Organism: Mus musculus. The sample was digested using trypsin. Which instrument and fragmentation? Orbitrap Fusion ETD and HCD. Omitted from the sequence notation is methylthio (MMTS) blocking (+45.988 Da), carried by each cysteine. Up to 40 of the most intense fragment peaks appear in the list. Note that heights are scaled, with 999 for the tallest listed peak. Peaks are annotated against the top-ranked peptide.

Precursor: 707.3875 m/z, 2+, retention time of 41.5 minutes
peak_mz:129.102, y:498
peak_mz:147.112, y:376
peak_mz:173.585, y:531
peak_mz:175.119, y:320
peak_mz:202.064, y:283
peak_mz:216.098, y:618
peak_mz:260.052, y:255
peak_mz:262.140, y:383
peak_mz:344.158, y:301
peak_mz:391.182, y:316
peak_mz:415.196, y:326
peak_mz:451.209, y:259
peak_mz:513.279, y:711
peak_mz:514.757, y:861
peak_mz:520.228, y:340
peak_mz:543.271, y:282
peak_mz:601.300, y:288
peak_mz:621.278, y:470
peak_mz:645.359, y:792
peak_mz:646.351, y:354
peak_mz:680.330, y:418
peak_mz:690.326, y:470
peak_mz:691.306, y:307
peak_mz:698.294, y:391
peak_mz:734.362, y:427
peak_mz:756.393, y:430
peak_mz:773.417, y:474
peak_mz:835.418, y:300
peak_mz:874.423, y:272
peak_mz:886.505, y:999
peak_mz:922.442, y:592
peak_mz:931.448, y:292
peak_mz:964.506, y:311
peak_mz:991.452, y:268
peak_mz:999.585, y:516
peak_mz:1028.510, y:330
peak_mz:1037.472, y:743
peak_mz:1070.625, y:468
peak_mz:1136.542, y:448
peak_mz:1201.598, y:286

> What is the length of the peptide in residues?
Peptide length = 13 residues.

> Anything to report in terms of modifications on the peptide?
No modifications to list.

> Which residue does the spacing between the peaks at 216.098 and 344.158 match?
With a residue mass of 128.059, glutamine (Q) matches the gap of 128.060.

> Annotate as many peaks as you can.
147.112 = y1 +K, 645.359 = y6, 773.417 = y7 +Q, 886.505 = y8 +L, 999.585 = y9 +L, 1070.625 = y10 +A, 216.098 = b2 +SQ, 344.158 = b3 +Q, 415.196 = b4 +A, 129.102 = y1-H2O, 756.393 = y7-NH3

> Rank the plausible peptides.
SQQALLQGQLAEK
Probability: 0.99
Looks chimeric with: QCVDSTLTEEDK, 2+, precursor 707.30. Ions: 262.140 = y2, 391.182 = y3, 520.228 = y4, 621.278 = y5, 734.362 = y6, 922.442 = y8, 1037.472 = y9, 1136.542 = y10